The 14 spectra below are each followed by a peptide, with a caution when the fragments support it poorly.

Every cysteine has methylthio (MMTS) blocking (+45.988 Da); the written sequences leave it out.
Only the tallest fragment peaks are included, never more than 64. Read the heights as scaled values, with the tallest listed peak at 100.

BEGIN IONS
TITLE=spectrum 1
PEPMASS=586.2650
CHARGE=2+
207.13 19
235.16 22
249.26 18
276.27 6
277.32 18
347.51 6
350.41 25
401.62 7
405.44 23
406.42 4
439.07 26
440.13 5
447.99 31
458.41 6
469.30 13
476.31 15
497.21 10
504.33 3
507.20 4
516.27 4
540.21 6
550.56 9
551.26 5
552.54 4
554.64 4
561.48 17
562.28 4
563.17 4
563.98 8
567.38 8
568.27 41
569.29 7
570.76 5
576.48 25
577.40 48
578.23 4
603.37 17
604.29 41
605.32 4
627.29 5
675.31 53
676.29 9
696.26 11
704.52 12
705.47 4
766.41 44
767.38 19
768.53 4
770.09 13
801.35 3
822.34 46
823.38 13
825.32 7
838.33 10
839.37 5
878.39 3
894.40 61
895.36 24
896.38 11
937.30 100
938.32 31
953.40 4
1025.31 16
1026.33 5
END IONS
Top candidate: AYDFAQEAEK, probability 99%
Theoretical neutral mass: 1170.5193 Da; Cleavages seen: 8 of 9; Organism: Bemisia tabaci
Peak annotations: a2 207.13, b2 235.16, y2 276.27, a4 or y8^2+ 469.30, y4 476.31, b4 497.21, a5 540.21, b5 568.27, b5 13C 569.29, parent-18^2+ 577.40, y5 604.29, y5 13C 605.32, y6 675.31, y6 13C 676.29, b6 696.26, y7 822.34, y7 13C 823.38, b7 825.32, b8-18 878.39, y8 937.30, y8 13C 938.32, b9 1025.31, b9 13C 1026.33

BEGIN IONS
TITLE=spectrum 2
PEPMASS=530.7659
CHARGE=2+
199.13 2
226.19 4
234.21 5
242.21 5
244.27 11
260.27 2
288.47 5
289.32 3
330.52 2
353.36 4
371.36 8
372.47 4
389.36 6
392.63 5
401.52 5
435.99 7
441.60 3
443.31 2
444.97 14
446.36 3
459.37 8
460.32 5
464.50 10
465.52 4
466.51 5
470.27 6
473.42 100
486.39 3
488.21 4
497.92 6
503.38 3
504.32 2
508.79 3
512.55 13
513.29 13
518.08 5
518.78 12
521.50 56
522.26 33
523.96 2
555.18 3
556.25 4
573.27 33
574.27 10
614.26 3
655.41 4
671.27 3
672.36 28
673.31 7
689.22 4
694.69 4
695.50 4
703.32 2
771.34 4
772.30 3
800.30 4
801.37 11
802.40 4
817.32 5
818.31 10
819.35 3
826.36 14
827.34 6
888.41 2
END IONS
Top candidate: DGSEVNSKPK, probability 99%
Theoretical neutral mass: 1059.5197 Da; Cleavages seen: 8 of 9; Organism: Bemisia tabaci
Peak annotations: y2 244.27, y8^2+ 444.97, y4 459.37, y9-18^2+ 464.50, y9^2+ 473.42, b5 488.21, parent-18^2+ 521.50, y5-17 556.25, y5 573.27, y5 13C 574.27, b7-18 671.27, y6 672.36, y6 13C 673.31, b7 689.22, b8-17 800.30, y7 801.37, y7 13C 802.40, b8 817.32, y8 888.41

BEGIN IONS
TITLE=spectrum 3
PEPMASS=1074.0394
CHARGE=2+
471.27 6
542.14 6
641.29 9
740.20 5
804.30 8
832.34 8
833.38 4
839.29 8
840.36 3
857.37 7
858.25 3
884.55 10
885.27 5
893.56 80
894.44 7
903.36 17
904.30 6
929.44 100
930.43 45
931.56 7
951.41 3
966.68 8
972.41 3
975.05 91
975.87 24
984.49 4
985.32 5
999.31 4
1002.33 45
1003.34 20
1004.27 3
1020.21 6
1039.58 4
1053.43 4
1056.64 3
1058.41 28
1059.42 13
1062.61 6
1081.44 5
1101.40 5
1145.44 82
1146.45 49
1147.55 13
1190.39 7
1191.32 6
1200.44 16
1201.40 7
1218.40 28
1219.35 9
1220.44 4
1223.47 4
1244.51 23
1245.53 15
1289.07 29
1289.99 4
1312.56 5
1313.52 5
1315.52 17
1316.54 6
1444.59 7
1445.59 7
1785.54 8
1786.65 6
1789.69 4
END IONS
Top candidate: VVYPDEEAVSEPSASEVLVK, probability 90%
Theoretical neutral mass: 2146.0681 Da; Cleavages seen: 8 of 19; Organism: Bemisia tabaci
Peak annotations: a7 804.30, y8 832.34, y8 13C 833.38, y17-18^2+ 884.55, b8-18 885.27, y17^2+ 893.56, b8 903.36, b8 13C 904.30, y9 929.44, y9 13C 930.43, y18^2+ 975.05, b9-17 985.32, b9 1002.33, b9 13C 1003.34, y10 1058.41, y10 13C 1059.42, y11 1145.44, y11 13C 1146.45, a11 1190.39, b11-18 1200.44, b11 1218.40, b11 13C 1219.35, y12 1244.51, y12 13C 1245.53, y13 or b12 1315.52, y14 1444.59, y17 1785.54, y17 13C 1786.65

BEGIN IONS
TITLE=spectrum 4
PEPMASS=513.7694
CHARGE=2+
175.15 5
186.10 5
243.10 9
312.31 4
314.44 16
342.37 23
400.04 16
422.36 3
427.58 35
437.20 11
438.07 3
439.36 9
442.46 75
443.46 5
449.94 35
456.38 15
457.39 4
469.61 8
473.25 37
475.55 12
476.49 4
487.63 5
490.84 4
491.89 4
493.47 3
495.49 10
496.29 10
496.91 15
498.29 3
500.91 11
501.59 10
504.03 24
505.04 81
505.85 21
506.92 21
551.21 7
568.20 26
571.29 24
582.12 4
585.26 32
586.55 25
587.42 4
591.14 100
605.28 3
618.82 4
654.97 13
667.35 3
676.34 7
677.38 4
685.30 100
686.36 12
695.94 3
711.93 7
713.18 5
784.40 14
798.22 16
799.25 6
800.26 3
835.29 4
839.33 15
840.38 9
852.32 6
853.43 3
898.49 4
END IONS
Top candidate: GANVNEPGLR, probability 99%
Theoretical neutral mass: 1025.5254 Da; Cleavages seen: 6 of 9; Organism: Bemisia tabaci
Peak annotations: y1 175.15, b3 243.10, b4 342.37, y4 442.46, y4 13C 443.46, y8^2+ 449.94, b5 456.38, b5 13C 457.39, parent-18^2+ 505.04, b6-17 568.20, y5 571.29, b6 585.26, y6-18 667.35, y6 685.30, y6 13C 686.36, y7 784.40, b9-17 835.29, b9 852.32, b9 13C 853.43, y8 898.49

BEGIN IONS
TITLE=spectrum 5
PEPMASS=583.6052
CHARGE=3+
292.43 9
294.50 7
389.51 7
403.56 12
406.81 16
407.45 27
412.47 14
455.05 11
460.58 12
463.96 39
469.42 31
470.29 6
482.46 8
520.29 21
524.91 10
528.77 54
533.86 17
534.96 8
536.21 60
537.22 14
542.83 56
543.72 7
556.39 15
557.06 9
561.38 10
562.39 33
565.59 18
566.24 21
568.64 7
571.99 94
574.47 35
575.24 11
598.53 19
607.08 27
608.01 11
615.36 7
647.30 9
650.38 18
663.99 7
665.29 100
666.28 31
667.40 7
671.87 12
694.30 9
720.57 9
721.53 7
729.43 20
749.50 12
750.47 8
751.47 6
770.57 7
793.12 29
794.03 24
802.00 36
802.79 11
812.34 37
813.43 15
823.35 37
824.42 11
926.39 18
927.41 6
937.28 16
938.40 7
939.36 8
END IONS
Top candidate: YKLDSSENFEEIM(ox)K, probability 99%
Theoretical neutral mass: 1747.7975 Da; Cleavages seen: 10 of 13; Organism: Bemisia tabaci
Peak annotations: y6^2+ 406.81, b7^2+ 412.47, y7^2+ 463.96, b8^2+ 469.42, b4 520.29, b9-18^2+ 533.86, y4 536.21, y4 13C 537.22, b9^2+ 542.83, y9^2+ 571.99, y10^2+ 615.36, y5-18 647.30, y5 665.29, y5 13C 666.28, b11^2+ 671.87, b6 694.30, y12^2+ 729.43, b13^2+ 802.00, y6 812.34, y6 13C 813.43, b7 823.35, b7 13C 824.42, y7 926.39, y7 13C 927.41

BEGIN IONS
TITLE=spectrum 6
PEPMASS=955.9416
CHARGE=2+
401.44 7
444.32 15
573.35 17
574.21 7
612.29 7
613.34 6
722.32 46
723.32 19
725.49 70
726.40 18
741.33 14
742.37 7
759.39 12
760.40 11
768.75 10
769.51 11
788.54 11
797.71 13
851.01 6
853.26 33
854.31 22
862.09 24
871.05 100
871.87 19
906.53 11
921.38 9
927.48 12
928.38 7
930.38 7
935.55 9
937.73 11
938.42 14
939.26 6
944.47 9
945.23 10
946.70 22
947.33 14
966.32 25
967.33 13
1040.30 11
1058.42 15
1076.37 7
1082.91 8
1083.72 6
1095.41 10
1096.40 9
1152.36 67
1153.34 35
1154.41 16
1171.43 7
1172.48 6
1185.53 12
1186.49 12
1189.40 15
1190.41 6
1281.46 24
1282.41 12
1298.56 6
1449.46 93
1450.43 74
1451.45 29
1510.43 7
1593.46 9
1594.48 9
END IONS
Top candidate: VAFGSPAEGELMCGDIIR, probability 99%
Theoretical neutral mass: 1909.8736 Da; Cleavages seen: 13 of 17; Organism: Bemisia tabaci
Peak annotations: b5-18 444.32, y5 573.35, y5 13C 574.21, b7-18 612.29, y6 722.32, y6 13C 723.32, y13^2+ 725.49, b8-18 741.33, b8-18 13C 742.37, b8 759.39, y14^2+ 768.75, y7 853.26, y7 13C 854.31, y16^2+ 871.05, y17^2+ 906.53, b10 945.23, parent-18^2+ 946.70, y8 966.32, y8 13C 967.33, b11-18 1040.30, b11 1058.42, y9 1095.41, y9 13C 1096.40, y10 1152.36, y10 13C 1153.34, b12-18 1171.43, b12-18 13C 1172.48, b12 1189.40, b12 13C 1190.41, y11 1281.46, y11 13C 1282.41, y13 1449.46, y13 13C 1450.43, b15 1510.43, y15 1593.46, y15 13C 1594.48

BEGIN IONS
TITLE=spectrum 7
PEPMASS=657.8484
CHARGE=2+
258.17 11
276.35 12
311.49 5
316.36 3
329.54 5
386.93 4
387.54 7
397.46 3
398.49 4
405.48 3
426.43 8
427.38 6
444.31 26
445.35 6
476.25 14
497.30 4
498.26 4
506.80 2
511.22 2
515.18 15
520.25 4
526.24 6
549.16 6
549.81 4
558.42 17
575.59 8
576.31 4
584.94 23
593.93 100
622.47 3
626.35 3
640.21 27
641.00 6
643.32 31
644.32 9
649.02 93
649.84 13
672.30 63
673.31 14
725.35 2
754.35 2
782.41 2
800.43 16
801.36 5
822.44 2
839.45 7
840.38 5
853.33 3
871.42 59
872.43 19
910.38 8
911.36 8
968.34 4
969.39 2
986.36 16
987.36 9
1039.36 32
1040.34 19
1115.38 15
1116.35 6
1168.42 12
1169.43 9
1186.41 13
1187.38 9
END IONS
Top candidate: KAEDAKPVAEEK, probability 99%
Theoretical neutral mass: 1313.6827 Da; Cleavages seen: 10 of 11; Organism: Bemisia tabaci
Peak annotations: y2-18 258.17, y2 276.35, b4 444.31, b4 13C 445.35, y4 476.25, b5-18 497.30, b5 515.18, y10^2+ 558.42, b11^2+ or y11-18^2+ 584.94, y11^2+ 593.93, b6-17 626.35, b6 643.32, b6 13C 644.32, parent-18^2+ 649.02, y6 672.30, y6 13C 673.31, y7-18 782.41, y7 800.43, y7 13C 801.36, b8-17 822.44, b8 839.45, y8-18 853.33, y8 871.42, y8 13C 872.43, b9 910.38, y9-18 968.34, y9 986.36, y9 13C 987.36, b10 1039.36, b10 13C 1040.34, y10 1115.38, y10 13C 1116.35, b11 1168.42, b11 13C 1169.43, y11 1186.41, y11 13C 1187.38

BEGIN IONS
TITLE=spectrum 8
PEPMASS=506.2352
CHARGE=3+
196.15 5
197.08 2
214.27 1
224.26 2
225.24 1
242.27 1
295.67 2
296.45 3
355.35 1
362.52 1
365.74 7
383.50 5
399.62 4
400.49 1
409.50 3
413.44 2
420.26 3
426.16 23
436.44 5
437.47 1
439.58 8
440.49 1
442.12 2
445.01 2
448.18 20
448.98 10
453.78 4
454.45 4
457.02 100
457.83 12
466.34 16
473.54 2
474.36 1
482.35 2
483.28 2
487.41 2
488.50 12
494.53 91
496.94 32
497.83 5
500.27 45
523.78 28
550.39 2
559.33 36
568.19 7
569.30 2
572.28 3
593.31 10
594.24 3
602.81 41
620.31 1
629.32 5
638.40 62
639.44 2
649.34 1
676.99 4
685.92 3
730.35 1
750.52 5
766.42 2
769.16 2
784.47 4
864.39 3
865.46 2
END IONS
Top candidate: QIASADNSHSGSGTGK, probability 99%
Theoretical neutral mass: 1515.6914 Da; Cleavages seen: 7 of 15; Organism: Bemisia tabaci
Peak annotations: y8^2+ 365.74, y14^3+ 426.16, y10^2+ 466.34, parent-18^3+ 500.27, y11^2+ 523.78, y12^2+ 559.33, b6-18 568.19, y7 593.31, y7 13C 594.24, y13^2+ 602.81, y14^2+ 638.40

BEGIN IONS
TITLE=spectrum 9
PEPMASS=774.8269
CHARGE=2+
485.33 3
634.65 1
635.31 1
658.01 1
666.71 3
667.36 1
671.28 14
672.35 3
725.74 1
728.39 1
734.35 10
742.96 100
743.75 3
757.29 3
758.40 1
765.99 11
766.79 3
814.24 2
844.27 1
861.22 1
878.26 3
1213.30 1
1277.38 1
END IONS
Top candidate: SENM(ox)NNGDGEGRPR, probability 90%
Theoretical neutral mass: 1547.6383 Da; Cleavages seen: 4 of 13; Organism: Bemisia tabaci
Peak annotations: y4 485.33, y12^2+ 666.71, y6 671.28, y6 13C 672.35, parent-18^2+ 765.99, b8 878.26, b12 1277.38

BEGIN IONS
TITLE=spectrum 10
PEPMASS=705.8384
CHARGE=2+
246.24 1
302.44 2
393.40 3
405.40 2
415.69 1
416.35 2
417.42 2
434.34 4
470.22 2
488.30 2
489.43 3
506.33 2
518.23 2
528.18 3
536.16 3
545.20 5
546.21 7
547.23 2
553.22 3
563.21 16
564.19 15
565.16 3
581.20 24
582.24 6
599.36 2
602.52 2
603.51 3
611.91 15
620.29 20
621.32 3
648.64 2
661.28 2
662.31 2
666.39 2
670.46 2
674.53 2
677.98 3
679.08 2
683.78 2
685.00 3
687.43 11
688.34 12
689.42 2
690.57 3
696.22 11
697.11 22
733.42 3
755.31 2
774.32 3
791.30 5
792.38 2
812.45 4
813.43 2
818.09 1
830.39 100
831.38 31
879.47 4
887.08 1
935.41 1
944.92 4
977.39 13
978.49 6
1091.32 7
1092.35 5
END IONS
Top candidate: STMNFPIGGTTER, probability 99%
Theoretical neutral mass: 1409.6609 Da; Cleavages seen: 6 of 12; Organism: Bemisia tabaci
Peak annotations: y4 506.33, y5-18 545.20, a5 553.22, y5 or b5-18 563.21, b5 581.20, b5 13C 582.24, y11^2+ 611.91, y6 620.29, y6 13C 621.32, parent-18^2+ 697.11, y7 733.42, b7-17 774.32, b7 791.30, b7 13C 792.38, y8-18 812.45, y8 830.39, y8 13C 831.38, y9 977.39

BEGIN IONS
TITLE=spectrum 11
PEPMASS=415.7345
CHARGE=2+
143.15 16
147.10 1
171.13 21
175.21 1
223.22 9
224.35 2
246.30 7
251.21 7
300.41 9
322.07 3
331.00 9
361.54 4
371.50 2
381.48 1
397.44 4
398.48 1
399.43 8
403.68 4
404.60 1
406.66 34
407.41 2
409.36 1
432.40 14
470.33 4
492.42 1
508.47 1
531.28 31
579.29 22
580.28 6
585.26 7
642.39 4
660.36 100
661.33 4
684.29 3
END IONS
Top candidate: GIEVADVK, probability 99%
Theoretical neutral mass: 829.4545 Da; Cleavages seen: 6 of 7; Organism: Bemisia tabaci
Peak annotations: a2 143.15, b2 171.13, y2 246.30, b3 300.41, y6^2+ 331.00, b4 399.43, parent-18^2+ 406.66, y4 432.40, b5 470.33, y5 531.28, b6 585.26, y6-18 642.39, y6 660.36, y6 13C 661.33, b7 684.29

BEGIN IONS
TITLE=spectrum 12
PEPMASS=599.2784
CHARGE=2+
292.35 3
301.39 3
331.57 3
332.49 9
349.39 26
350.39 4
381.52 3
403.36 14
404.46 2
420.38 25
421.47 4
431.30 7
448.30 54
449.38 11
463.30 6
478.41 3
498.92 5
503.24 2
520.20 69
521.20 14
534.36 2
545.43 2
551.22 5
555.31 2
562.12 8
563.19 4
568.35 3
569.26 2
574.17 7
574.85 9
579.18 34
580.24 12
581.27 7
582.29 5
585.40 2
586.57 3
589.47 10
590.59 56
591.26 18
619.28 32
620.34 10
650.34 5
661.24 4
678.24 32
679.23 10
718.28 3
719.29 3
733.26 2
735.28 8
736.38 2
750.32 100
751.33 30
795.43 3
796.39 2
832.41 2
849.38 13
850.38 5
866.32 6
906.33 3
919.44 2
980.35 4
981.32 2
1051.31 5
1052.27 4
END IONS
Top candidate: CTVLTWPM(ox)GK, probability 70%
Peak annotations: y4 448.30, y4 13C 449.38, b4 463.30, parent-18^2+ 590.59, y6-17 718.28, y6 735.28, y6 13C 736.38, b6 750.32, b6 13C 751.33, b9 1051.31, b9 13C 1052.27

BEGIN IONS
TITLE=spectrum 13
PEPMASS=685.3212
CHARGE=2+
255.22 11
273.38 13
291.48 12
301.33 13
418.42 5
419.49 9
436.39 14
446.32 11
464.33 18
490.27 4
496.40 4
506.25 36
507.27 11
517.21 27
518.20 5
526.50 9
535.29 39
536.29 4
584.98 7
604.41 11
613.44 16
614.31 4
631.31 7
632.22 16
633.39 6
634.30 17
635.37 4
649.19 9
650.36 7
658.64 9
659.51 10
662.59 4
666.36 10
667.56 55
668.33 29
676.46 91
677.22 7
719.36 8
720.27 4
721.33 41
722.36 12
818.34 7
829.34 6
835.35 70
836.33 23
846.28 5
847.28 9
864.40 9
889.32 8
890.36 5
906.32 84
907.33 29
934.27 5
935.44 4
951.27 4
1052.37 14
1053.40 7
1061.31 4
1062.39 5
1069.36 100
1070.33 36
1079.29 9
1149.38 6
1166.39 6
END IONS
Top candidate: GSGVYANSQSQSGK, probability 99%
Theoretical neutral mass: 1368.6270 Da; Cleavages seen: 11 of 13; Organism: Bemisia tabaci
Peak annotations: b4 301.33, y8^2+ 418.42, b5-18 446.32, b5 464.33, y5 506.25, b6-18 517.21, b6-18 13C 518.20, b6 535.29, b6 13C 536.29, y11^2+ 584.98, y12-18^2+ 604.41, y12^2+ 613.44, b7-18 631.31, b7-17 632.22, b7-17 13C 633.39, y6 634.30, y6 13C 635.37, b7 649.19, parent-18^2+ 676.46, b8-17 719.36, b8-17 13C 720.27, y7 721.33, y7 13C 722.36, y8-17 818.34, y8 835.35, y8 13C 836.33, b9-18 846.28, b9-17 847.28, b9 864.40, y9-17 889.32, y9-17 13C 890.36, y9 906.32, y9 13C 907.33, b10-17 934.27, b10-17 13C 935.44, b10 951.27, y10-17 1052.37, y10-17 13C 1053.40, b11-18 1061.31, b11-17 1062.39, y10 1069.36, y10 13C 1070.33, b11 1079.29, b12-17 1149.38, b12 1166.39

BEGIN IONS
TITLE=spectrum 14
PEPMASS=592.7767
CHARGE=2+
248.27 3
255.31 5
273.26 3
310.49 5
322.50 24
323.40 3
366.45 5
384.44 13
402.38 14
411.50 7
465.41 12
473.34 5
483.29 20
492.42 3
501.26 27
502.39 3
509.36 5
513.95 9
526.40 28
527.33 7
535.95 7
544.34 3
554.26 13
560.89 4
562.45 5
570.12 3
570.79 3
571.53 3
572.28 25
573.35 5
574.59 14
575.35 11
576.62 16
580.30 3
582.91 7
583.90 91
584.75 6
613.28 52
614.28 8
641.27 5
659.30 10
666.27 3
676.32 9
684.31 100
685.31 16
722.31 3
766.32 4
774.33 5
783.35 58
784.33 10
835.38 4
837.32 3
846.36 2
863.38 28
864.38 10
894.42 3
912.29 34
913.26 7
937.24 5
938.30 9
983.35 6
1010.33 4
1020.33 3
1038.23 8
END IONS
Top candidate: GGSAEVASDYTK, probability 99%
Theoretical neutral mass: 1183.5357 Da; Cleavages seen: 7 of 11; Organism: Bemisia tabaci
Peak annotations: y2 248.27, b4 273.26, b6-18 or y9-18^2+ 483.29, b6 501.26, b6 13C 502.39, b7-18 554.26, b7 572.28, b7 13C 573.35, parent-18^2+ 583.90, y5 613.28, y5 13C 614.28, b8-18 641.27, b8 659.30, y6-18 666.27, y6 684.31, y6 13C 685.31, y7-17 766.32, b9 774.33, y7 783.35, y7 13C 784.33, y8-18 894.42, y8 912.29, y8 13C 913.26, b10 937.24

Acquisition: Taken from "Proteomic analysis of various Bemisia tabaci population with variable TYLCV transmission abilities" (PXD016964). Derived from Bemisia tabaci. Adults ground in liquid nitrogen, TCA-acetone precipitation, urea solubilisation, DTT reduction, MMTS blocking, trypsin digestion, SPE desalting; nanoLC C18 on LTQ Orbitrap Velos, top-10 DDA, triplicate injections with blanks. Recorded for this sample: material: whole adult insects; medium: cotton seedlings. Peptides were produced with trypsin as the protease. Acquisition was done on LTQ Orbitrap Velos. MS2 resolution: low (0.5 m/z tolerance).